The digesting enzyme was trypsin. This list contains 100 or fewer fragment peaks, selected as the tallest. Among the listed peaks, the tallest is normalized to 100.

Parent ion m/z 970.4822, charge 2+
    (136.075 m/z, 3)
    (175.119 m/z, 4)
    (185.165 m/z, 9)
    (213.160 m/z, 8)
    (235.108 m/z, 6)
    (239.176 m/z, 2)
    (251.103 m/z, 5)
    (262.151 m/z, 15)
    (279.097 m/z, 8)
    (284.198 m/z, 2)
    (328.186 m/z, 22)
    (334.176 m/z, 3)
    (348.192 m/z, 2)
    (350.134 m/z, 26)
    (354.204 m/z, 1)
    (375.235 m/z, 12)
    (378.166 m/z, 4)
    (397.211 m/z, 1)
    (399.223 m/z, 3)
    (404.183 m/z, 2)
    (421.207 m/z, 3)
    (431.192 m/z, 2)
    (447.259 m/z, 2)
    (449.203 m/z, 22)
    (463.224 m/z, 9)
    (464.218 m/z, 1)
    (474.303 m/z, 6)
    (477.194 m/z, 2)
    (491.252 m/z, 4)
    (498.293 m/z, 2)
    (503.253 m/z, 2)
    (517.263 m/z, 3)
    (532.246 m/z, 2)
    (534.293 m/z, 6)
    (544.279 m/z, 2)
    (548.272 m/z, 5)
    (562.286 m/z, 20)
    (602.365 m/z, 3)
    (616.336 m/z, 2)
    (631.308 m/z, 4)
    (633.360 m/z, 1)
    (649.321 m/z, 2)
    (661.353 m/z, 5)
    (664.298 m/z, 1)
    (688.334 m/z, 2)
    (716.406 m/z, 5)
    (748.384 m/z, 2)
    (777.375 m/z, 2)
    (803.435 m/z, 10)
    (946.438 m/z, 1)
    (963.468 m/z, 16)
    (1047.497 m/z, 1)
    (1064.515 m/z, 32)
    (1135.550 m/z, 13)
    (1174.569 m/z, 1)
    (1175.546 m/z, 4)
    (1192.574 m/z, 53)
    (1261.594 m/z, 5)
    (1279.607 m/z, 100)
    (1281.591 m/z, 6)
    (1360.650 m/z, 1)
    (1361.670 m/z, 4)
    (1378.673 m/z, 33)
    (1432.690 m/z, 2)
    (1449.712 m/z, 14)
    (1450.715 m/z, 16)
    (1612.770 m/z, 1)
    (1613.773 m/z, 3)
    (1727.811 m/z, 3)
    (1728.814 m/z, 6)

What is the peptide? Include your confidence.
LVDYAVSGATC[Carbamidomethyl]SNQVISR (confidence 99%)

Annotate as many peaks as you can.
y1 at 175.119, y2 at 262.151, y3 at 375.235, y4 at 474.303, y5 at 602.365, y6 at 716.406, y7 at 803.435, y8 at 963.468, y9 at 1064.515, y10 at 1135.550, y11 at 1192.574, y12 at 1279.607, y13 at 1378.673, y14 at 1449.712, y15 at 1612.770, y16 at 1727.811, b2 at 213.160, b3 at 328.186, b4 at 491.252, b5 at 562.286, b6 at 661.353, b7 at 748.384, y8-NH3 at 946.438, y9-NH3 at 1047.497, y11-H2O at 1174.569, y11-NH3 at 1175.546, y12-H2O at 1261.594, y13-H2O at 1360.650, y14-NH3 at 1432.690, b5-H2O at 544.279, a2 at 185.165, a5 at 534.293, a6 at 633.360, internal-YA at 235.108, internal-DY-CO at 251.103, internal-DY at 279.097, internal-YAV at 334.176, internal-DYA at 350.134, internal-VDY at 378.166, internal-YAVS at 421.207, internal-VDYA at 449.203, immonium Y at 136.075, y14 13C at 1450.715

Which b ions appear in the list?
b2, b3, b4, b5, b6 and b7.